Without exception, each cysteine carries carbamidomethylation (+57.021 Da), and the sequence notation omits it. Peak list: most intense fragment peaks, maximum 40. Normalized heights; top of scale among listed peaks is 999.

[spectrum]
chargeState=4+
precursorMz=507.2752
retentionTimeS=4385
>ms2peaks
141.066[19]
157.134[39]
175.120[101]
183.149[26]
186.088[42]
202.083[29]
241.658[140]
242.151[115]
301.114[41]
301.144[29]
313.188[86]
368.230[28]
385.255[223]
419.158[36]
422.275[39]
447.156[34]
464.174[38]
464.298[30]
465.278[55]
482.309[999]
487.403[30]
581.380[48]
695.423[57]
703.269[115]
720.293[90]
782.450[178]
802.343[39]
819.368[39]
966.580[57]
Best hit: ANDYANAVLQALSNVPPLR
Reliability: very strong
Calculated monoisotopic mass: 2025.0643 Da; Bond coverage: 12 of 18; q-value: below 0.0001; Protein's organism: Homo sapiens; Precursor neutral mass: 2025.072 Da; Residues the ladder does not order: A1-N2, A5-A7, L9-Q10, A11-L12, P17-L18
Ions assigned: [(175.120, "y1"), (385.255, "y3"), (482.309, "y4"), (241.658, "y4(2+)"), (581.380, "y5"), (695.423, "y6"), (782.450, "y7"), (966.580, "y9"), (186.088, "b2"), (301.114, "b3"), (464.174, "b4"), (720.293, "b7"), (819.368, "b8"), (368.230, "y3-NH3"), (464.298, "y4-H2O"), (465.278, "y4-NH3"), (447.156, "b4-NH3"), (703.269, "b7-NH3"), (802.343, "b8-NH3"), (202.083, "int(SN)"), (242.151, "int(LQ)"), (313.188, "int(LQA)")]

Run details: Sample species: Homo sapiens. Experimental condition: strain: HEK293T; material: cells; treatment: paclitaxel (mitotic arrest); time: mitosis; medium: DMEM with 10% fetal bovine serum; extract: anti-FLAG immunoprecipitation, in-gel digest. The sample was digested using trypsin. Fragmentation: HCD; instrument: Q Exactive HF.